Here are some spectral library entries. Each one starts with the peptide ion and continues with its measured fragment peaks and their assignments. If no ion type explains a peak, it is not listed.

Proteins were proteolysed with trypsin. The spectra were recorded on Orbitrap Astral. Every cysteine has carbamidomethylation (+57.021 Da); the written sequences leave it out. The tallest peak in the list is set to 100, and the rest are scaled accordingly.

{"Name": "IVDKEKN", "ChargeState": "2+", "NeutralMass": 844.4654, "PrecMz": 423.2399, "peak_mz": [133.06, 185.16, 213.16, 244.13, 261.15, 366.70, 414.73, 501.27, 518.29, 616.29, 633.32, 732.39], "i": [23, 100, 34, 18, 15, 13, 20, 27, 18, 14, 92, 49], "annotation": ["y1", "a2", "b2", "y2-NH3", "y2", "y6²⁺", "p-NH3²⁺", "y4-NH3", "y4", "y5-NH3", "y5", "y6"]}
Match confidence: 98%

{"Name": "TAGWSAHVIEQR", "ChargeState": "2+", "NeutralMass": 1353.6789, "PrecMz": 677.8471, "peak_mz": [145.10, 159.09, 173.09, 175.12, 303.18, 391.22, 470.25, 545.30, 563.29, 591.80, 644.37, 781.43, 852.47, 939.50], "i": [45, 90, 40, 38, 48, 33, 38, 100, 45, 57, 41, 85, 36, 67], "annotation": ["a2", "Imm-W", "b2", "y1", "y2", "y6²⁺", "y8²⁺", "y4", "y9²⁺", "y10²⁺", "y5", "y6", "y7", "y8"]}
Match confidence: 99%